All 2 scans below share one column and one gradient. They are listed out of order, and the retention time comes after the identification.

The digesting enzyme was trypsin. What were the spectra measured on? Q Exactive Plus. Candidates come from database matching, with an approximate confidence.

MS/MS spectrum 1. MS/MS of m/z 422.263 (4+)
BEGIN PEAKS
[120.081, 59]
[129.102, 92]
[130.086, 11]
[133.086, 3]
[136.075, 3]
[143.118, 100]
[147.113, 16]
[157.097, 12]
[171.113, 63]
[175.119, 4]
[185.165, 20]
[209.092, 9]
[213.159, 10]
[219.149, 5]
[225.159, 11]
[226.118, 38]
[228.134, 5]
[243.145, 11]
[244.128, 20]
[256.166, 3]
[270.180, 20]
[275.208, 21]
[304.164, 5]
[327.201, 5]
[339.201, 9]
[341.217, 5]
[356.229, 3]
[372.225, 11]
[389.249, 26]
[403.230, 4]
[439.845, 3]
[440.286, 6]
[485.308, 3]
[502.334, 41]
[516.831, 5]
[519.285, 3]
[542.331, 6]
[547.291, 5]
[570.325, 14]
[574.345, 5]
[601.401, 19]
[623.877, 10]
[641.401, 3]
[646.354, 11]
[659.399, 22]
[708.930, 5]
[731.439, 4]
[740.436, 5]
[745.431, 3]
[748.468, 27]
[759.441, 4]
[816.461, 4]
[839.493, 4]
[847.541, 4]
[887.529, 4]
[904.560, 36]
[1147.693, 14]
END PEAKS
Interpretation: VGLVAVDKGVFVLNKK (prob. 99%)
Identified fragments:
120.081: Imm-F
129.102: a2
130.086: y1-NH3
143.118: internal GL-CO
147.113: y1
157.097: b2
171.113: internal GL
185.165: internal LV-CO
213.159: internal LV
228.134: internal LN
243.145: internal NK
244.128: internal DK
270.180: b3
275.208: y2
304.164: internal GVF
327.201: internal VLN
341.217: internal GLVA
356.229: internal LNK
372.225: y3-NH3
389.249: y3
403.230: internal GVFV
440.286: b5
485.308: y4-NH3
502.334: y4
516.831: y9 2+
574.345: y10 2+
601.401: y5
623.877: y11 2+
659.399: y12 2+
708.930: y13 2+
731.439: y6-NH3
748.468: y6
839.493: b9
847.541: y7
887.529: y8-NH3
904.560: y8
1147.693: y10
RT (min): 103.5

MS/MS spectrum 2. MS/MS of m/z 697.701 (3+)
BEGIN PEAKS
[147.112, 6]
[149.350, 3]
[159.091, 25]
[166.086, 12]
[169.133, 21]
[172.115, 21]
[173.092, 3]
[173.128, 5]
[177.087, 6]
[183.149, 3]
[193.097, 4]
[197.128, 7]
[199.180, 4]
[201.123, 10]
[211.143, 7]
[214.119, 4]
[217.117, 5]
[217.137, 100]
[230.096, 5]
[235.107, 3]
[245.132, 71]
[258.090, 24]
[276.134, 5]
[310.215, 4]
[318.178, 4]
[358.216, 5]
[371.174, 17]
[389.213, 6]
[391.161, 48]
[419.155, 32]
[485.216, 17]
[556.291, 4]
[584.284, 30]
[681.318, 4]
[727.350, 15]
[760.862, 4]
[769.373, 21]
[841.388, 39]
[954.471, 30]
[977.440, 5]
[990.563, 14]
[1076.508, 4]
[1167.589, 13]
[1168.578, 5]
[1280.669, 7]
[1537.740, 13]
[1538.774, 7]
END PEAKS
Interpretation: MILPVPC(cam)LNVINGGSHAGNK (prob. 99%)
Identified fragments:
147.112: y1
169.133: internal PV-CO
183.149: internal LP-CO
197.128: internal PV
211.143: internal LP
214.119: internal NV
217.137: a2
230.096: internal PC(cam)-CO
245.132: b2
258.090: internal PC(cam)
318.178: y3
358.216: b3
371.174: internal PC(cam)L
389.213: y4
485.216: internal PC(cam)LN
584.284: internal PC(cam)LNV
727.350: y8
760.862: y15-NH3 2+
769.373: y15 2+
841.388: y9
954.471: y10
1167.589: y12
1280.669: y13
1537.740: y15
RT (min): 134.6